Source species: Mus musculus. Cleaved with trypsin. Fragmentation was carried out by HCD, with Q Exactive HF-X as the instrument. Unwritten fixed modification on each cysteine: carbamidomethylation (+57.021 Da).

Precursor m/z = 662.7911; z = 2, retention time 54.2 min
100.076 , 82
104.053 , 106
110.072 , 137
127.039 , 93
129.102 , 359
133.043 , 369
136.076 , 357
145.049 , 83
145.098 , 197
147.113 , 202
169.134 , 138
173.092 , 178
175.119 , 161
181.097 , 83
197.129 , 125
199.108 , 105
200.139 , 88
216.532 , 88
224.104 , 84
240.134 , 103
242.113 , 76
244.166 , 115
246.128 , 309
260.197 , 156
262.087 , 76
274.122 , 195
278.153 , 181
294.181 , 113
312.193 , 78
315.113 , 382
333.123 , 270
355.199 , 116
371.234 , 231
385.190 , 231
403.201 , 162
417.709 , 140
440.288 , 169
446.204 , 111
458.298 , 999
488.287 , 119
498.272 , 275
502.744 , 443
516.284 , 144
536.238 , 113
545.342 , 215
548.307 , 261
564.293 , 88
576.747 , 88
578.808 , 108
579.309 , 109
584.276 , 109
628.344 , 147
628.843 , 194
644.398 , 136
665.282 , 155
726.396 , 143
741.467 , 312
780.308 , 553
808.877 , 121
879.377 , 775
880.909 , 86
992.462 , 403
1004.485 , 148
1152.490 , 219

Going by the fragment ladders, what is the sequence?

At charge 2+, a precursor m/z of 662.7911 gives a neutral mass of 1323.568 Da.

Series: y; read from: C-terminus; start: water plus a proton (19.018):
y1 147.113: +128.095 = K
y2 278.153: +131.040 = M
y4 536.238: +258.085 = a mass that would fit E + E
y5 665.282: +129.044 = E
y6 780.308: +115.026 = D
y7 879.377: +99.069 = V
y8 992.462: +113.085 = L/I
y9 1152.490: +160.028 = C(+57.02)
From the last y ion up to MH+: 172.08 = perhaps A + T (order unknown)

Series: b; read from: N-terminus; start: a proton (1.007):
b2 173.092: +172.085 = perhaps A + T (order unknown)
b3 333.123: +160.031 = C(+57.02)
b4 446.204: +113.081 = L/I

Sequence with mass gaps: <gap 172.085>CLVDE<gap 258.085>MK. L is written for L/I.

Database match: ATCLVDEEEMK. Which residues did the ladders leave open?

The gap of 172.085 is AT, calculated 172.085.
The gap of 258.085 is EE, calculated 258.085.
The whole peptide comes to 1323.569 Da, against 1323.568 measured.

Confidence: very strong, 99%
Annotation:
- y7, 879.377
- y6, 780.308
- y8, 992.462
- b3-H2O, 315.113
- imm C(cam), 133.043
- y1-H2O, 129.102
- b3, 333.123
- y9, 1152.490
- y1, 147.113
- a2, 145.098
- y2, 278.153
- b2, 173.092
- y5, 665.282
- y4, 536.238
- b4, 446.204
- imm M, 104.053
- y9^2+, 576.747